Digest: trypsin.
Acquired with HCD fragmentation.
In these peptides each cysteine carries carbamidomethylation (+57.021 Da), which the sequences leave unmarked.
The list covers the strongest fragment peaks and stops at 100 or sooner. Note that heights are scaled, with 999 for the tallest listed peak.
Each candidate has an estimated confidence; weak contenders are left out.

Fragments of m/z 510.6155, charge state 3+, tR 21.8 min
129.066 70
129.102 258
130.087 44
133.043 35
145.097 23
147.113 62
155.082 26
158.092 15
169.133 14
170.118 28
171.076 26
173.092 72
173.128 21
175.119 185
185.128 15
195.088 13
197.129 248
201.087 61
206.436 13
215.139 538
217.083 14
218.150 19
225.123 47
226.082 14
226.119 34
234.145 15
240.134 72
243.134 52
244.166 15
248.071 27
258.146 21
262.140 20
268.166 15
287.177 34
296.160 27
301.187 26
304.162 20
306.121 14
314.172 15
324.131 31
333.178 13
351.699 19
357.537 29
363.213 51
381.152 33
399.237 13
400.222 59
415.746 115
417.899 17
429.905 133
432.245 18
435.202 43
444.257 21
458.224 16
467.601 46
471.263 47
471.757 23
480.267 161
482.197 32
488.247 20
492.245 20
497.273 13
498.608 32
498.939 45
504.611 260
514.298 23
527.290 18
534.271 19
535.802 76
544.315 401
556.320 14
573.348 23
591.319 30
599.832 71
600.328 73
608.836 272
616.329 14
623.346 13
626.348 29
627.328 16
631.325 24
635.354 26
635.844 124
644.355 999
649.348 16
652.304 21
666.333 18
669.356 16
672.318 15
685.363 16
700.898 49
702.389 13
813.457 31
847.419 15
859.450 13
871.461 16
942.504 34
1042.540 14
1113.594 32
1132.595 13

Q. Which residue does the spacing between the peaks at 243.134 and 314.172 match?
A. A difference of 71.038 is observed; it matches alanine (A), residue mass 71.037.

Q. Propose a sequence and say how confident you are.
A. {"EIAEKEKERIER": "99%"}

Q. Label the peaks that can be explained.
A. 644.355 [y10^2], 215.139 [a2], 544.315 [y8^2], 608.836 [y9^2], 504.611 [prec-H2O^3], 175.119 [y1], 480.267 [y7^2], 429.905 [y10^3], 635.844 [y10-NH3^2], 415.746 [y6^2], 535.802 [y8-NH3^2], 600.328 [y9-NH3^2], 240.134 [int(EK-H2O)], 173.092 [int(AE-CO)], 599.832 [y9-H2O^2], 201.087 [int(AE)], 400.222 [y3-NH3], 243.134 [b2], 700.898 [y11^2], 225.123 [b2-H2O], 471.263 [y7-H2O^2], 467.601 [y11^3], 942.504 [y7-NH3], 287.177 [y4^2], 1113.594 [b9], 813.457 [y6-NH3], 296.160 [b3-H2O], 635.354 [y10-H2O^2], 471.757 [y7-NH3^2], 573.348 [y4], 258.146 [int(EK)], 304.162 [y2], 351.699 [y5^2], 669.356 [b11-H2O^2], 458.224 [int(AEKE)], 685.363 [y5-NH3], 158.092 [y1-NH3], 314.172 [b3], 185.128 [int(IA)], 556.320 [y4-NH3], 702.389 [y5], 399.237 [y3-H2O]